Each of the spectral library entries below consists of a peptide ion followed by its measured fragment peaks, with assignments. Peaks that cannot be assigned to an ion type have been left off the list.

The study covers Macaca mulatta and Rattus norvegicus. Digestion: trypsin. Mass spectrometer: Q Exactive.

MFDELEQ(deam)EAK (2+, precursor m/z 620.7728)
86.097 950 Imm-L/I
102.055 314 Imm-E
104.053 534 Imm-M
120.080 519 Imm-F
129.102 730 y1-H2O
130.086 140 y1-NH3
147.112 271 y1
173.091 300 internal EA-CO
201.086 258 internal EA
201.122 106 y2-NH3
218.149 148 y2
251.120 999 a2
279.115 113 b2
394.140 107 b3
476.235 111 y4
605.271 137 y5
718.358 144 y6
962.430 478 y8
1109.491 184 y9
P(correct): 0.98

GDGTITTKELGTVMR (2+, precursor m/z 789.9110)
159.075 119 internal GT
175.118 345 y1
313.112 284 b4-H2O
331.123 287 b4
426.197 214 b5-H2O
563.295 291 y5
568.305 103 y10²⁺
676.379 354 y6
703.884 142 y13²⁺
805.419 517 y7
933.509 399 y8
1034.563 548 y9
1135.607 999 y10
1248.691 152 y11
P(correct): 0.99

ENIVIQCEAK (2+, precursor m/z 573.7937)
84.045 269 Imm-E-H2O
84.081 403 Imm-K-NH3
86.097 999 Imm-L/I
101.071 71 Imm-Q
102.055 210 a1
129.102 445 y1-H2O
130.086 76 y1-NH3
147.113 65 y1
216.096 80 a2
218.149 215 y2
226.081 282 b2-H2O
244.092 420 b2
329.179 71 a3
339.166 240 b3-H2O
357.177 84 b3
450.198 111 y4
561.231 84 y5-NH3
578.260 188 y5
691.340 469 y6
790.416 425 y7
903.493 69 y8
P(correct): 0.99

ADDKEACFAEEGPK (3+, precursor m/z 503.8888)
120.081 528 Imm-F
129.102 358 y1-H2O
130.086 74 y1-NH3
147.112 127 y1
155.081 25 internal GP
159.076 64 a2
187.071 53 b2
226.154 150 y2-H2O
244.165 999 y2
301.187 199 y3
412.218 43 y4-H2O
430.231 135 y4
541.256 52 y5-H2O
559.276 187 y5
630.308 363 y6
733.273 86 b7
777.373 138 y7
880.374 77 y8
951.410 51 y9
1080.458 25 y10
P(correct): 0.99